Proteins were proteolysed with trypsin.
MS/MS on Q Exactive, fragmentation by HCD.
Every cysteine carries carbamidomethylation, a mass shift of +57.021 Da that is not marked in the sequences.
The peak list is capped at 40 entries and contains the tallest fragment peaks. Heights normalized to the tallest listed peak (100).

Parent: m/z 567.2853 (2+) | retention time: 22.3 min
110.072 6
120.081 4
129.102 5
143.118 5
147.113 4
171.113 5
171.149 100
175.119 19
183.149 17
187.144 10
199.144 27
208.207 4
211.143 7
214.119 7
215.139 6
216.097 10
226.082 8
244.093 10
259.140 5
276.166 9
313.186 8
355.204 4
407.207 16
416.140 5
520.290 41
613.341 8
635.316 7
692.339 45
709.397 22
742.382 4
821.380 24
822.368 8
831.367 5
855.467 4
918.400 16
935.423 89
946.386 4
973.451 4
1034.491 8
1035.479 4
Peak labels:
175.119: y(1)
276.166: y(2)
407.207: y(3)
520.290: y(4)
635.316: y(5)
692.339: y(6)
821.380: y(7)
935.423: y(8)
1034.491: y(9)
199.144: b(2)
313.186: b(3)
259.140: y(2)-NH3
918.400: y(8)-NH3
171.149: a(2)
214.119: internal VN
216.097: internal NE-CO
226.082: internal NE-H2O
244.093: internal NE
416.140: internal NEGD
Shortlist:
1) VVNEGDIMTR | confident
Modified residues: none
Molecular formula: C46H80N14O17S
Calculated mass: 1132.5547 Da
Intensity explained: 76%
Bond coverage: 9 of 9
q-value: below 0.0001
Stretches of unproven order: none